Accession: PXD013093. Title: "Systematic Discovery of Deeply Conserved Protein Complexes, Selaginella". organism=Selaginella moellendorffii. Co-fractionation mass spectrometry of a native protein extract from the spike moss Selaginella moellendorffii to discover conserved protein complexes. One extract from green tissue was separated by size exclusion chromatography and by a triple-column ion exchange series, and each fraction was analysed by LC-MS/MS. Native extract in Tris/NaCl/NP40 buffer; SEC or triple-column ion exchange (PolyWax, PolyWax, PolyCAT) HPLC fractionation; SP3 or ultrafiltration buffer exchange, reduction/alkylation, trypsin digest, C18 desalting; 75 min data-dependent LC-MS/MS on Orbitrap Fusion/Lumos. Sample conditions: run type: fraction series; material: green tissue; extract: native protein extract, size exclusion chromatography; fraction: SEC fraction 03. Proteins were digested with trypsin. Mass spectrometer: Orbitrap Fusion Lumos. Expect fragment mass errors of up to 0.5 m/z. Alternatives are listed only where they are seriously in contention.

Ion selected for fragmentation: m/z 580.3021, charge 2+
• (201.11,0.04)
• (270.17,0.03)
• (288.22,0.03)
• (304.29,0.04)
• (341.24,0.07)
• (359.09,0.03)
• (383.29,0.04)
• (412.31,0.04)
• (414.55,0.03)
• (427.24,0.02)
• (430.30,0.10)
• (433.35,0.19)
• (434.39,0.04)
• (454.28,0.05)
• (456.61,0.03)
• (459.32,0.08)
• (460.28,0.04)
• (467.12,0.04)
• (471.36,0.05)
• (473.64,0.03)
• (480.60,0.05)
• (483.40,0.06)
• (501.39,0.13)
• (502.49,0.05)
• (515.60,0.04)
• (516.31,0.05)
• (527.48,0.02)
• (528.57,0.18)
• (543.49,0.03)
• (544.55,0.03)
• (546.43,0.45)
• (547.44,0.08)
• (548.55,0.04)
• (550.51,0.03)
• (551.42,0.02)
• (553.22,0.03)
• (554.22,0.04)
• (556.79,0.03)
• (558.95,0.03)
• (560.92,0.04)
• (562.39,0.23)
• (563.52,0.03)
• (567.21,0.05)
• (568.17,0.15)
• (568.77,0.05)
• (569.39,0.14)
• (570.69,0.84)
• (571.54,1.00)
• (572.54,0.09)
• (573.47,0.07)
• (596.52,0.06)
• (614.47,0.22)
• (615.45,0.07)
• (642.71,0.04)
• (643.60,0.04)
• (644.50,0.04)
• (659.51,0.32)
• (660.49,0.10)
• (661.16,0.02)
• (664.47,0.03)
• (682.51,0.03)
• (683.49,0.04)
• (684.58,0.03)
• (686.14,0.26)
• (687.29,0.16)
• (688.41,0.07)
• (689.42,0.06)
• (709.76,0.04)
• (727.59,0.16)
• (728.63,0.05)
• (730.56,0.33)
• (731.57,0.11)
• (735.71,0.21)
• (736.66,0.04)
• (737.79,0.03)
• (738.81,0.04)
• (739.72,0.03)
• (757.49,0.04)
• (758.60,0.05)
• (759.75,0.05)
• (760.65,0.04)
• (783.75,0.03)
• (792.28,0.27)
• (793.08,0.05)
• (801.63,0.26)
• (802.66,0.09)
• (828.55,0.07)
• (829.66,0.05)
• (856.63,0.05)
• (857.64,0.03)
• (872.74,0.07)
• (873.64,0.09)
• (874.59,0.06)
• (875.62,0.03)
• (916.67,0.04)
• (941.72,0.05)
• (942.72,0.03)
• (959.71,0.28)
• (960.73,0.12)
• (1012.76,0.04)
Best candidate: AESAAAIIEER
ID confidence: high, 99%
Other possibilities: none
PTMs: none
Chemical formula: C48H82N14O19
Precursor mass error: +1.4 ppm
Intensity explained: 48%
Bond coverage: 8 of 10
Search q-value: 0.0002
Stretches of unproven order: A1-E2, E10-R11
Ions assigned: 571.54 = p-H2O(2+), 546.43 = y4, 730.56 = y6, 659.51 = y5, 959.71 = y9, 801.63 = y7, 614.47 = b7, 433.35 = y3, 727.59 = b8, 501.39 = b6, 960.73 = y9 13C, 731.57 = y6 13C, 430.30 = b5, 660.49 = y5 13C, 802.66 = y7 13C, 547.44 = y4 13C, 615.45 = b7 13C, 341.24 = b4-H2O, 596.52 = b7-H2O, 483.40 = b6-H2O, 856.63 = b9, 502.49 = b6 13C, 941.72 = y9-H2O, 728.63 = b8 13C, 412.31 = b5-H2O, 304.29 = y2, 434.39 = y3 13C, 857.64 = b9 13C, 270.17 = b3-H2O, 288.22 = b3